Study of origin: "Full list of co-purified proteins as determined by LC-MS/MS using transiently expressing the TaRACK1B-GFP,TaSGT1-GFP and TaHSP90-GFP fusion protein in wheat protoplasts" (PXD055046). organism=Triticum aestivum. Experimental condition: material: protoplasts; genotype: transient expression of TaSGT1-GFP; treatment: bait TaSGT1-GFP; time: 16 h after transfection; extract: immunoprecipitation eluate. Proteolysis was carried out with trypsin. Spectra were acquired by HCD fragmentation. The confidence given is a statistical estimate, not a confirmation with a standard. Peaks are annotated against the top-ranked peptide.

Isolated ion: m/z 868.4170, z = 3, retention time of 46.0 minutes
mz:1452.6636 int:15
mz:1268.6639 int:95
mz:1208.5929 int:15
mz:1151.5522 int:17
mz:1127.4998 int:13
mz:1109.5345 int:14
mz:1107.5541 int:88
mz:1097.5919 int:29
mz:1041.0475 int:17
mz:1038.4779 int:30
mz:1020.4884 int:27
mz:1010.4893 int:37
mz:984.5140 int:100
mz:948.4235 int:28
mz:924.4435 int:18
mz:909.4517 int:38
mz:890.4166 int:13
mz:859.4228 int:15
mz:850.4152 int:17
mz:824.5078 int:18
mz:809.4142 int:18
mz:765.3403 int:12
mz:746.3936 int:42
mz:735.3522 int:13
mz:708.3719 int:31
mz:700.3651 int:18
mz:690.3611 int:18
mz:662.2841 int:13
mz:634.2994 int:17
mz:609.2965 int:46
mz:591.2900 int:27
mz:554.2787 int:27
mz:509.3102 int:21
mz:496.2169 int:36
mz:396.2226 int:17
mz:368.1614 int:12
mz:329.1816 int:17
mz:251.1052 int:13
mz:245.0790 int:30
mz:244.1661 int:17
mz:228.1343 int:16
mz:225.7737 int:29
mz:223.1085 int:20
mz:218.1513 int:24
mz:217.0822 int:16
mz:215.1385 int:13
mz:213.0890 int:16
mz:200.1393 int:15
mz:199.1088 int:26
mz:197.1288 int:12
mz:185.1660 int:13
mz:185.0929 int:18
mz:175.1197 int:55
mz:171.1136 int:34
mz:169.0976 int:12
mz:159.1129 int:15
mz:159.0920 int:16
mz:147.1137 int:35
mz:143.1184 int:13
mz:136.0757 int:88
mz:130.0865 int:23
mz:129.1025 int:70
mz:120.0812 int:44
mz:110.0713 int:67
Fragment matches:
| m/z | ion |
|---|---|
| 147.1137 | y1 +K |
| 218.1513 | y2 +A |
| 746.3936 | y7 |
| 909.4517 | y8 +Y |
| 1010.4893 | y9 +T |
| 1107.5541 | y10 +P |
| 554.2787 | y10^2 |
| 1208.5929 | y11 +T |
| 1452.6636 | y13 +DE |
| 948.4235 | y17^2 |
| 368.1614 | b3 +ETH |
| 496.2169 | b4 +Q |
| 609.2965 | b5 +I |
| 708.3719 | b6 +V |
| 809.4142 | b7 +T |
| 924.4435 | b8 +D |
| 1038.4779 | b9 +N |
| 1151.5522 | b10 +L |
| 129.1025 | y1-18 |
| 130.0865 | y1-17 |
| 200.1393 | y2-18 |
| 329.1816 | y3-18 |
| 1109.5345 | y20-18^2 |
| 213.0890 | b2-18 |
| 591.2900 | b5-18 |
| 690.3611 | b6-18 |
| 1020.4884 | b9-18 |
| 171.1136 | int. TP-28 |
| 199.1088 | int. TP |
| 217.0822 | int. TD |
| 228.1343 | int. NL |
| 245.0790 | int. DE |
| 110.0713 | H immonium |
| 136.0757 | Y immonium |
| 159.0920 | W immonium |
Top candidate: ETHQIVTDNLDETPTYGGWVEAK (almost certain, 99%)
Modifications: none | Calculated mass: 2602.2187 Da | Precursor mass error: +4.0 ppm | Bonds covered: 15 of 22 | Residues whose order the peaks leave open: E1-H3, D11-E12, G17-E21